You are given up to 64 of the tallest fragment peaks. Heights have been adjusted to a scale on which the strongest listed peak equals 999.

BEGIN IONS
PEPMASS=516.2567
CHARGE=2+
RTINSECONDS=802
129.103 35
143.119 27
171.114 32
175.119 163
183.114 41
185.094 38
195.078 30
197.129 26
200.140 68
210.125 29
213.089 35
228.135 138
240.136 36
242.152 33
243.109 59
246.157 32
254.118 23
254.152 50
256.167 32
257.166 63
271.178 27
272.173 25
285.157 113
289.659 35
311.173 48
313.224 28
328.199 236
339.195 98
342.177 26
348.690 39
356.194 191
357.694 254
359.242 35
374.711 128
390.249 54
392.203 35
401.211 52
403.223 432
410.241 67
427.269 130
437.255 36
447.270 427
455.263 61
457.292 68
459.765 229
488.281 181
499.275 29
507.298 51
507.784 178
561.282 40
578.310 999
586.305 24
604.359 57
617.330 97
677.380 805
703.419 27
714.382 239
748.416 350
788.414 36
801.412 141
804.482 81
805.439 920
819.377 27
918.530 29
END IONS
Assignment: ETSPEELAR [very high]
Mods: none
Elemental formula: C42H70N12O18
Calculated monoisotopic mass: 1030.4931 Da
Bond coverage: 7 of 8
From protein: Glutamate--tRNA ligase (gltX, Q728Q1)
Taxon: Nitratidesulfovibrio vulgaris
Measured neutral mass: 1030.499 Da
Marked peaks: 175.12 y1 | 213.09 b2-H2O | 246.16 y2 | 348.69 y6-H2O++ | 357.69 y6++ | 359.24 y3 | 392.20 y7-H2O++ | 401.21 y7++ | 488.28 y4 | 617.33 y5 | 714.38 y6 | 801.41 y7
Probable second peptide in the scan: GGLGAVMGSKR, 2+, precursor 516.79. Ions: 228.14 b3 | 285.16 b4 | 356.19 b5 | 390.25 y3 | 447.27 y4 | 455.26 b6 | 578.31 y5 | 586.31 b7 | 677.38 y6 | 748.42 y7 | 805.44 y8

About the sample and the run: The study's record names Nitratidesulfovibrio vulgaris str. Hildenborough and Methanococcus maripaludis S2. Experimental condition: material: whole cells; medium: CCMA medium, anaerobic, 37 °C; time: stationary phase. Enzyme used for proteolysis: trypsin. Mass spectrometer: Orbitrap Exploris 480. Fragmentation method: HCD.